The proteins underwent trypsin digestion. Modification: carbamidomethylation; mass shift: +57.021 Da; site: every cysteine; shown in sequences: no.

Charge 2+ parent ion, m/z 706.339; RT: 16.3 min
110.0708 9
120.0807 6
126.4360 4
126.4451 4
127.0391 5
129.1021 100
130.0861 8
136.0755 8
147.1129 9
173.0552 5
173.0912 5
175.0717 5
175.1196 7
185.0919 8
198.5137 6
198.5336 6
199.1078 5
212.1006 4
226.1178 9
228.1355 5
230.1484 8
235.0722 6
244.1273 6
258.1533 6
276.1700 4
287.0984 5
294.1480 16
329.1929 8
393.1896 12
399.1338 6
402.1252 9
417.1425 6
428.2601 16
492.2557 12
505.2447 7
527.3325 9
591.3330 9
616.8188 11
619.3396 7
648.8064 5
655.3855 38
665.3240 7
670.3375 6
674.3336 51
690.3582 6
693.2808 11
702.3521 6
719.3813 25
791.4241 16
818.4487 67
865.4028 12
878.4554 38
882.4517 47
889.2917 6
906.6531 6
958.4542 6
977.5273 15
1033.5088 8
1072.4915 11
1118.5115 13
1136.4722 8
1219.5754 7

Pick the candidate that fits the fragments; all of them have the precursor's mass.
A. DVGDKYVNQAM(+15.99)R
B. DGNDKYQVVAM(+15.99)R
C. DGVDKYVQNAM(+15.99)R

Choose B, DGNDKYQVVAM(+15.99)R.

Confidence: almost certain, 99%
Interpreted peaks:
- 175.1196: y1
- 393.1896: y3
- 492.2557: y4
- 591.3330: y5
- 719.3813: y6
- 882.4517: y7
- 173.0552: b2
- 287.0984: b3
- 402.1252: b4
- 693.2808: b6
- 258.1533: y2-CH4SO
- 329.1929: y3-CH4SO
- 428.2601: y4-CH4SO
- 527.3325: y5-CH4SO
- 655.3855: y6-CH4SO
- 702.3521: y6-NH3
- 818.4487: y7-CH4SO
- 1072.4915: b10-H2O
- 674.3336: p-CH4SO²⁺
- 136.0755: immonium Y